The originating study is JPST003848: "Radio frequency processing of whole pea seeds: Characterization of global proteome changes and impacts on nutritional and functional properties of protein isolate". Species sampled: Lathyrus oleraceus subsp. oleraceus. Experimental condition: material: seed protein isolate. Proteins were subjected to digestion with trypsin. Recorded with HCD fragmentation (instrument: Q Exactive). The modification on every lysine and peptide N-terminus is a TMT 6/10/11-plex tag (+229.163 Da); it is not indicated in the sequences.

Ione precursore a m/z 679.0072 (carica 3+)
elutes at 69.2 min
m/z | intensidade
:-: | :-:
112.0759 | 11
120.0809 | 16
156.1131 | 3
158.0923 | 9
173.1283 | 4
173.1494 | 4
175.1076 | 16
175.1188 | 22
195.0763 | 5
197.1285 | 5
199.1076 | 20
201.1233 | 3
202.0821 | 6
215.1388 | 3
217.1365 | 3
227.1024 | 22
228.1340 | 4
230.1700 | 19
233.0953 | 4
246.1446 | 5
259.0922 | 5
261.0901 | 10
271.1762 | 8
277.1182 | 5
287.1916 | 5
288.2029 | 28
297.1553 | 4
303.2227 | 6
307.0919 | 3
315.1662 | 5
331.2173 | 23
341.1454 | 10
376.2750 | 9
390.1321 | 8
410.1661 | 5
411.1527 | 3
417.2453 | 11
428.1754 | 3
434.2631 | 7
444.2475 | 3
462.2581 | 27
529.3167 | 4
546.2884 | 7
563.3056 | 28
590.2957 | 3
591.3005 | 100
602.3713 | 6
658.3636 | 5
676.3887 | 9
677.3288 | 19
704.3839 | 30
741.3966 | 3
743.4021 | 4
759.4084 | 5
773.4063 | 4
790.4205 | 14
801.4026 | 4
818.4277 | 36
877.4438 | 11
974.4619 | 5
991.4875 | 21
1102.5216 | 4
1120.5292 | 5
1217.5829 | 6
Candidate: TMEINPENSIMEELR
Assignment confidence: 0.99
Modifications: only the fixed ones
Chemical formula: C82[13C]4H144N21[15N]O30S2
Calculated monoisotopic mass: 2033.9965 Da
Precursor mass error: +1.6 ppm
Cleavages seen: 13 of 14
Species: Pisum sativum
Precursor neutral mass: 2034.000 Da
Order not shown by the fragments: S9-I10
Peak identities:
| m/z | ion |
|---|---|
| 158.0923 | y1-NH3 |
| 173.1283 | internal-SI-CO |
| 175.1188 | y1 |
| 199.1076 | internal-PE-CO |
| 201.1233 | internal-SI |
| 202.0821 | internal-NS |
| 227.1024 | internal-PE |
| 228.1340 | internal-IN |
| 230.1700 | cleaved tag |
| 233.0953 | internal-ME-CO |
| 259.0922 | internal-EE |
| 261.0901 | internal-ME |
| 271.1762 | y2-NH3 |
| 288.2029 | y2 |
| 297.1553 | internal-NSI-H2O |
| 303.2227 | a1 |
| 315.1662 | internal-NSI |
| 331.2173 | b1 |
| 341.1454 | internal-NPE |
| 390.1321 | internal-MEE |
| 417.2453 | y3 |
| 428.1754 | internal-PENS |
| 434.2631 | a2 |
| 444.2475 | b2-H2O |
| 462.2581 | b2 |
| 546.2884 | y4 |
| 563.3056 | a3 |
| 591.3005 | b3 |
| 676.3887 | a4 |
| 677.3288 | y5 |
| 704.3839 | b4 |
| 801.4026 | b5-NH3 |
| 818.4277 | b5 |
| 877.4438 | y7 |
| 974.4619 | y8-NH3 |
| 991.4875 | y8 |
| 1102.5216 | y9-H2O |
| 1120.5292 | y9 |
| 1217.5829 | y10 |